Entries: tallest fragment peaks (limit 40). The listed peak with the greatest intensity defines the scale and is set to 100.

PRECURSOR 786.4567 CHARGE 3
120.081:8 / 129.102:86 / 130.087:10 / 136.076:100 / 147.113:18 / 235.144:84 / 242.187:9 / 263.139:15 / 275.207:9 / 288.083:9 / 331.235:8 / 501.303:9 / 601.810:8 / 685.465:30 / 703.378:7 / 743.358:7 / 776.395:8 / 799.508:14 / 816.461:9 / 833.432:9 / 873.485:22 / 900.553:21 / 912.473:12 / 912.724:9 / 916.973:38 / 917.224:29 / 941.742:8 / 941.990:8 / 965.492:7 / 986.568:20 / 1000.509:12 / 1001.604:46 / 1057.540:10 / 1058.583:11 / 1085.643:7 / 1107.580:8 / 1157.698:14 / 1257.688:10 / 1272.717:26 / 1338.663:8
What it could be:
- IKEFNALGLVDGVTTNPSLIKK [0.99]
Mods: none | Bond coverage: 14 of 21 | Source protein: Probable transaldolase (tal, Q6LXP1) | Protein positions: 13-34 | Protein's organism: Methanococcus maripaludis | Precursor neutral mass: 2356.348 Da | Order not shown by the fragments: I1-K2, E3-A6, P17-I20
Fragment matches: 120.081 (F immonium) | 129.102 (y_1-H2O) | 130.087 (y_1-NH3) | 147.113 (y_1) | 242.187 (b_2) | 275.207 (y_2) | 501.303 (y_9++) | 685.465 (y_6) | 703.378 (b_6) | 799.508 (y_7) | 816.461 (b_7) | 873.485 (b_8) | 900.553 (y_8) | 986.568 (b_9) | 1001.604 (y_9) | 1058.583 (y_20++) | 1085.643 (b_10) | 1157.698 (y_11) | 1257.688 (b_12) | 1272.717 (y_12)

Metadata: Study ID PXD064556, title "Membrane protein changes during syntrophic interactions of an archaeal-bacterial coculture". The study covers Nitratidesulfovibrio vulgaris str. Hildenborough and Methanococcus maripaludis S2. The sample: treatment: monoculture; material: whole cells; medium: CCMA medium, anaerobic, 37 °C; time: stationary phase. Proteolytic enzyme: trypsin. Instrument = Orbitrap Exploris 480; fragmentation = HCD.